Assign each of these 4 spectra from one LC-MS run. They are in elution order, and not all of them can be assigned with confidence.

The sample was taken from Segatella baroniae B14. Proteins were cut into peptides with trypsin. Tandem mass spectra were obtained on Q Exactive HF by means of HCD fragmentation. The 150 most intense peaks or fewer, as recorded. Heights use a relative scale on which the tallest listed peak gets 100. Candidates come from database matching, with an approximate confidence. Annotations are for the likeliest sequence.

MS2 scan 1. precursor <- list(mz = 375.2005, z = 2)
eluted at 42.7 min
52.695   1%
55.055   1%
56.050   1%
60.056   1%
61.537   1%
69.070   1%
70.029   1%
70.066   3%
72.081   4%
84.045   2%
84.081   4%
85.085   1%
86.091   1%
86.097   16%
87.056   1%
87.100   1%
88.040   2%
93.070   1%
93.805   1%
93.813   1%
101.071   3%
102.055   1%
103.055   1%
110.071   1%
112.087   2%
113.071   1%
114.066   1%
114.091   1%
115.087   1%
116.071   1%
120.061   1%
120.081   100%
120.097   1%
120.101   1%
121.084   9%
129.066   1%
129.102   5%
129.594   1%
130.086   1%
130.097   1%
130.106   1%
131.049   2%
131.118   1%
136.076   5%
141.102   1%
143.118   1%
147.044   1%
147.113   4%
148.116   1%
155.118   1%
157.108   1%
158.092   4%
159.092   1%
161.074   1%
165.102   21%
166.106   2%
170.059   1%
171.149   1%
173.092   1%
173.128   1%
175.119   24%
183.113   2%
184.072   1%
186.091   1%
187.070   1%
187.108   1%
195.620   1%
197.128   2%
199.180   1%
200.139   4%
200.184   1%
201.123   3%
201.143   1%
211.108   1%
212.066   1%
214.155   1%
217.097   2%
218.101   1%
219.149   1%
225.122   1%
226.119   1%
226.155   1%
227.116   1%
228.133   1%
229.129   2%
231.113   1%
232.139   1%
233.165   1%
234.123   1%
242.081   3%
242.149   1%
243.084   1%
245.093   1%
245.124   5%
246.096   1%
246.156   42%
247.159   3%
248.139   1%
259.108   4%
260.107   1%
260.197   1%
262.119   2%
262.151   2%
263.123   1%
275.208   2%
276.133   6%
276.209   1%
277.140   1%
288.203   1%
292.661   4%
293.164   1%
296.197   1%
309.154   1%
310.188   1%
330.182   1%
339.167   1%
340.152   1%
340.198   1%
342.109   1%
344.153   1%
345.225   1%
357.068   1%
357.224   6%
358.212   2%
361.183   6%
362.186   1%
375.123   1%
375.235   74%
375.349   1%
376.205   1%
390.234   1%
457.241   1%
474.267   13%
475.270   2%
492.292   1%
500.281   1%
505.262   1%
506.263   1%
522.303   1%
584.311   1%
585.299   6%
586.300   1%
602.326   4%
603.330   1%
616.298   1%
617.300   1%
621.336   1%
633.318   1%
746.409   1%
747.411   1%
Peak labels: none made
Likeliest peptide: unidentified

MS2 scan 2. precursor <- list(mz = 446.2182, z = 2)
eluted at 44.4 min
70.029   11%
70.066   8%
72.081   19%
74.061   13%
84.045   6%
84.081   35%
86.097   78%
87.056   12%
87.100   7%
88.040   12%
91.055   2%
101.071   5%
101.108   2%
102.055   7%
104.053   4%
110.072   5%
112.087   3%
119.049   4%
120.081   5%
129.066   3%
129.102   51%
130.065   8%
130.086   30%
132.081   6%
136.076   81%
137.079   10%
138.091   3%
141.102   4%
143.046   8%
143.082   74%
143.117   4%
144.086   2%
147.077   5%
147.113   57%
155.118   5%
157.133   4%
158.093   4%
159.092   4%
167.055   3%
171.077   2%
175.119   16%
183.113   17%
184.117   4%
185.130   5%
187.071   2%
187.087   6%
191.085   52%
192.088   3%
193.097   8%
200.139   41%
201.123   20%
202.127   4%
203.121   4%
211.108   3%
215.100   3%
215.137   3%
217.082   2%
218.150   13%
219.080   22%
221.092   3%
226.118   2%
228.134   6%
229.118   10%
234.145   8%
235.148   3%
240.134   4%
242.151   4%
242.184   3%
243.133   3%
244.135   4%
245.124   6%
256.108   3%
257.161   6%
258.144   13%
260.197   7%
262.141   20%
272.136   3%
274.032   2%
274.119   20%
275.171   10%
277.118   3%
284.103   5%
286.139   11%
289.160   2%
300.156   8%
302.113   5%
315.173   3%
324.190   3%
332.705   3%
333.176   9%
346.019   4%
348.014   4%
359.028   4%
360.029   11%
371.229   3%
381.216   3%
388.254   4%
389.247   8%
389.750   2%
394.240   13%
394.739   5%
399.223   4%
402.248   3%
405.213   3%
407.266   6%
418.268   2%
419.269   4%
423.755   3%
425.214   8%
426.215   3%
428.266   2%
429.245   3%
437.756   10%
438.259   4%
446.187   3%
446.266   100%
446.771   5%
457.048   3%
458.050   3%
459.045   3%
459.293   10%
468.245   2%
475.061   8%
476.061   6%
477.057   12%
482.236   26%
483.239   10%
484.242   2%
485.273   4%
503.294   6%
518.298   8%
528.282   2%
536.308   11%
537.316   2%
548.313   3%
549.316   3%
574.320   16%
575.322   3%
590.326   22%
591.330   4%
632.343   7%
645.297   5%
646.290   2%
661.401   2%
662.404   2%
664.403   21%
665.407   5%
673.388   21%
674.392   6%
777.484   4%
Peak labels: 74.06 -> Imm-T, 86.10 -> Imm-L/I, 87.06 -> Imm-N, 87.10 -> Imm-L/I isotope, 88.04 -> a1, 112.09 -> Imm-R-NH3, 158.09 -> y1-NH3, 159.09 -> Imm-W, 175.12 -> y1, 272.14 -> y2-NH3, 274.12 -> a2, 284.10 -> b2-H2O, 289.16 -> y2, 302.11 -> b2, 402.25 -> y3, 503.29 -> y4, 590.33 -> y5, 591.33 -> y5 isotope
Likeliest peptide: DWSTINR - 50% or another sequence or form - 50%
Another precursor seems to contribute: NLKEFIK, 2+, precursor 446.27. Ions: 147.11 -> y1, 228.13 -> b2, 260.20 -> y2, 407.27 -> y3, 485.27 -> b4, 536.31 -> y4, 632.34 -> b5, 664.40 -> y5, 777.48 -> y6

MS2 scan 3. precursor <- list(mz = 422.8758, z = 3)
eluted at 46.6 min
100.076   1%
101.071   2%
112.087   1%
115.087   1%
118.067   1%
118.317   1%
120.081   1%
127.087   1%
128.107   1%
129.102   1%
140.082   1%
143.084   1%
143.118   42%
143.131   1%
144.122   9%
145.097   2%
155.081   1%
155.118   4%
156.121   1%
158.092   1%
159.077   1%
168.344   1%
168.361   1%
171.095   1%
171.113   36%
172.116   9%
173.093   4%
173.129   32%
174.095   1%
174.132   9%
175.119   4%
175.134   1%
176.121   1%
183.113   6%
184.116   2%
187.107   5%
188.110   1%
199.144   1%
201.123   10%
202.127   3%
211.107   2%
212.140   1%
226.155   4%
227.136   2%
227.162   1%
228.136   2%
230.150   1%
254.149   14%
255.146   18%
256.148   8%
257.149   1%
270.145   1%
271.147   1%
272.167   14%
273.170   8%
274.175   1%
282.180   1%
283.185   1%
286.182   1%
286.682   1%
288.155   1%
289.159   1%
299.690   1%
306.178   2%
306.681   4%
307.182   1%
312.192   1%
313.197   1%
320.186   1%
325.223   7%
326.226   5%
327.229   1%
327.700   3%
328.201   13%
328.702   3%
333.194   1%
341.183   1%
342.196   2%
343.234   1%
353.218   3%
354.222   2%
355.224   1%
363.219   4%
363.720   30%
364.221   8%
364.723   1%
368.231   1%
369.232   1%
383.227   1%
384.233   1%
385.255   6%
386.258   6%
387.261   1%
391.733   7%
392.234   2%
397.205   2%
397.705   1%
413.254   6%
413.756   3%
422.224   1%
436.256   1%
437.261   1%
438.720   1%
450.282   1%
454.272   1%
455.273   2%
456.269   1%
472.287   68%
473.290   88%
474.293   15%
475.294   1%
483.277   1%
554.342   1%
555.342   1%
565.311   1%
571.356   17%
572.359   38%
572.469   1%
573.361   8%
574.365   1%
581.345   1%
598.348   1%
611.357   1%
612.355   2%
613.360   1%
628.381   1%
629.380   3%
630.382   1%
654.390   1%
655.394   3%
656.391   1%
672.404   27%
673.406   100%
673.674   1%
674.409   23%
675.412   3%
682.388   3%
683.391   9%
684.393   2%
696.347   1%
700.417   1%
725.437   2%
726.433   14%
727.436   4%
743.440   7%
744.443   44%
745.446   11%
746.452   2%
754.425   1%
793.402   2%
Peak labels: 112.09 -> Imm-R-NH3, 120.08 -> Imm-F, 129.10 -> y1-H2O, 187.11 -> a2, 188.11 -> a2 isotope, 288.16 -> a3, 289.16 -> a3 isotope, 397.21 -> y6²⁺, 397.71 -> y6²⁺ isotope, 438.72 -> y7-H2O²⁺, 450.28 -> y3, 565.31 -> y4, 696.35 -> y5, 793.40 -> y6
Likeliest peptide: DVTGTPMDFRK - 60% or another sequence or form - 40%
Another precursor seems to contribute: VATVSLPR, 2+, precursor 421.76. Ions: 171.11 -> b2, 175.12 -> y1, 385.26 -> y3, 472.29 -> y4, 571.36 -> y5, 672.40 -> y6, 743.44 -> y7

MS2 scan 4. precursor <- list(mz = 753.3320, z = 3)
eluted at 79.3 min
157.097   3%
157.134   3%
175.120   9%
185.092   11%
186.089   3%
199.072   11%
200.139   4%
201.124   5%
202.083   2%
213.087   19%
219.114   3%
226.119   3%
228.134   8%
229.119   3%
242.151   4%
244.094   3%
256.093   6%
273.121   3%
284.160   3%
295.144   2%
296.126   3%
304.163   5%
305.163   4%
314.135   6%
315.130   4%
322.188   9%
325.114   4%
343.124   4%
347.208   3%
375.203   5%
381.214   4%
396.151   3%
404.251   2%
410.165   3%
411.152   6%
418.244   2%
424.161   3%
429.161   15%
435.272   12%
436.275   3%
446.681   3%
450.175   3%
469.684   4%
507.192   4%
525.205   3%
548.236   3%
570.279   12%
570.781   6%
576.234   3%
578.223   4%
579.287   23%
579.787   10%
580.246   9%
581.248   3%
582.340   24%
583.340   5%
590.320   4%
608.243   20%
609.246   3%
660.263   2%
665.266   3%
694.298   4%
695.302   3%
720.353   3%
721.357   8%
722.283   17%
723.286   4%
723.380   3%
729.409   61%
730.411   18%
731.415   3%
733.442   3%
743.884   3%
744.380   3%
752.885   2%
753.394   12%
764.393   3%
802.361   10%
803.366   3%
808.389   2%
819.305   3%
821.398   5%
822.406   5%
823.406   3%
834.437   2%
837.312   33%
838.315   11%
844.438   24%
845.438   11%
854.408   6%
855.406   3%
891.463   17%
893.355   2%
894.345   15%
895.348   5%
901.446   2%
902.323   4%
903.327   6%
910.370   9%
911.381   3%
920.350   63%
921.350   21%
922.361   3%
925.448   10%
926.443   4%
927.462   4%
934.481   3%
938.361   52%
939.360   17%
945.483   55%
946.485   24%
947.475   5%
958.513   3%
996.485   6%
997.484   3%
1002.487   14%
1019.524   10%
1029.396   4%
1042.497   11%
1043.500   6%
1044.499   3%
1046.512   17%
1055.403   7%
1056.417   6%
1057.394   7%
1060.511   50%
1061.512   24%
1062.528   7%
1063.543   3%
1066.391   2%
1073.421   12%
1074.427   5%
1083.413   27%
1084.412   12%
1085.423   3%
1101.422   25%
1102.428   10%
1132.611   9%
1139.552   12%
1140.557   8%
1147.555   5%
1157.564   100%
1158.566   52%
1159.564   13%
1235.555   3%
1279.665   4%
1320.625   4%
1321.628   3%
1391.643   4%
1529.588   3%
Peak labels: none made
Likeliest peptide: unidentified
Seems to contain ions of: GVAFIQGLMGESIGK, 2+, precursor 753.90. Ions: 157.10 -> b2, 228.13 -> b3, 375.20 -> b4, 404.25 -> y4, 721.36 -> y7, 834.44 -> y8, 891.46 -> y9, 1019.52 -> y10, 1132.61 -> y11, 1279.67 -> y12